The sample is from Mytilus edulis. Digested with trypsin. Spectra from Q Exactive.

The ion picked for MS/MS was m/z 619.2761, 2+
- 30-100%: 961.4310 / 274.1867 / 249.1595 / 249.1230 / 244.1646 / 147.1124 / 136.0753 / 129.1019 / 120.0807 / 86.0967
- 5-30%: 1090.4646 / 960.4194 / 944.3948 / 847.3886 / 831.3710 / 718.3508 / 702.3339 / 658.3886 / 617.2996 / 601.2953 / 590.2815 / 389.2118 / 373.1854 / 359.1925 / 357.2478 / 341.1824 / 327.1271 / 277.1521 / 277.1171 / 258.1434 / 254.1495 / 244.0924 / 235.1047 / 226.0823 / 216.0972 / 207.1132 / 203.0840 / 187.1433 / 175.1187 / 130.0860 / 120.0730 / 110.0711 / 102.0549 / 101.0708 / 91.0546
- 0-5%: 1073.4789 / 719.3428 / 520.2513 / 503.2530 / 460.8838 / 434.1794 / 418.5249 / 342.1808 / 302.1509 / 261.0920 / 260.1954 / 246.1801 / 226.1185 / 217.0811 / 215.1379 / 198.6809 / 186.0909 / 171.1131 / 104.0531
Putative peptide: FENETNNDVR
Certainty: 0.99
Lower-ranked matches: none
Molecular formula: C50H76N16O21
Calculated monoisotopic mass: 1236.5371 Da
Error: +0.4 ppm
Intensity explained: 39%
Protein: Protein N-lysine methyltransferase FAM173B,Protein N-lysine methyltransferase FAM173A (MEDL_68948, A0A8S3VQG7)
Protein positions: 157-166
Taxon: Mytilus edulis
Observed mass: 1236.538 Da
Residues whose order the peaks leave open: none
Identified fragments: {"175.1187": "y1", "274.1867": "y2", "389.2118": "y3", "503.2530": "y4", "617.2996": "y5", "718.3508": "y6", "847.3886": "y7", "961.4310": "y8", "1090.4646": "y9", "277.1171": "b2", "944.3948": "y8-NH3", "249.1230": "a2", "102.0549": "E immonium", "120.0807": "F immonium"}